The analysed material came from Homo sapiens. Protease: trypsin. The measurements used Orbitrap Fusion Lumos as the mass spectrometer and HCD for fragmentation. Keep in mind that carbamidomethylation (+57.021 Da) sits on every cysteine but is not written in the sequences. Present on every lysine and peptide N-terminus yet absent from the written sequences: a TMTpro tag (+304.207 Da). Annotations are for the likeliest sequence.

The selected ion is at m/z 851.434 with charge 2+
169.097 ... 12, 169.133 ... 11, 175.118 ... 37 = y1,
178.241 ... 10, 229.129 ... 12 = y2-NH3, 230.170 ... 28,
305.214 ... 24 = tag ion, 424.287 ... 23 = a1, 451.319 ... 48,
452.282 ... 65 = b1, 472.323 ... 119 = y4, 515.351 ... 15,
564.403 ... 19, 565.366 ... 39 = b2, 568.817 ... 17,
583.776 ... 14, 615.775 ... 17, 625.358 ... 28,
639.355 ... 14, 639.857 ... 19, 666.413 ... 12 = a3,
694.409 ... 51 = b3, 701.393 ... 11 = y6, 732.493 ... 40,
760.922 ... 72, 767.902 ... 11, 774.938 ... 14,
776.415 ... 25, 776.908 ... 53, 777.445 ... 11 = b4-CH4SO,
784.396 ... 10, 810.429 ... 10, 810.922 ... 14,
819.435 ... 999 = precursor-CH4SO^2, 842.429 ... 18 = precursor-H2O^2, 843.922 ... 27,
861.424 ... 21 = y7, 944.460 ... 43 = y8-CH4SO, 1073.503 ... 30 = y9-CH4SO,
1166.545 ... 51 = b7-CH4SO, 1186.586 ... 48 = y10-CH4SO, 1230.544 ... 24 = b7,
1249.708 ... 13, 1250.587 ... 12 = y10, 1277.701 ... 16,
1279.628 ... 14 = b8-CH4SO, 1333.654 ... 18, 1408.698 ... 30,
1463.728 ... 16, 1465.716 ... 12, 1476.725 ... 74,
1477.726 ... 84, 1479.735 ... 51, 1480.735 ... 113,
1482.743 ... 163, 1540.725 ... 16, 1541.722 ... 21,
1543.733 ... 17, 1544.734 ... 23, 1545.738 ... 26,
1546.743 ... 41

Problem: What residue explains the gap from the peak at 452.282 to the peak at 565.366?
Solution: The residue mass of leucine or isoleucine (L/I) is 113.084, which matches the gap of 113.084.

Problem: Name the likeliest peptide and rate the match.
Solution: FLEM[+15.9949]CNDLLAR
Confidence: secure

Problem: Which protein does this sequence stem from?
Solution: Heat shock 70 kDa protein 4 (HSPA4, P34932), residues 306 to 316.

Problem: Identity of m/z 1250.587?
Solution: You are looking at y10 at m/z 1250.587, which corresponds to the last 10 residues (LEMCNDLLAR), charge 1+.

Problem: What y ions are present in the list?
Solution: y1, y4, y6, y7 and y10.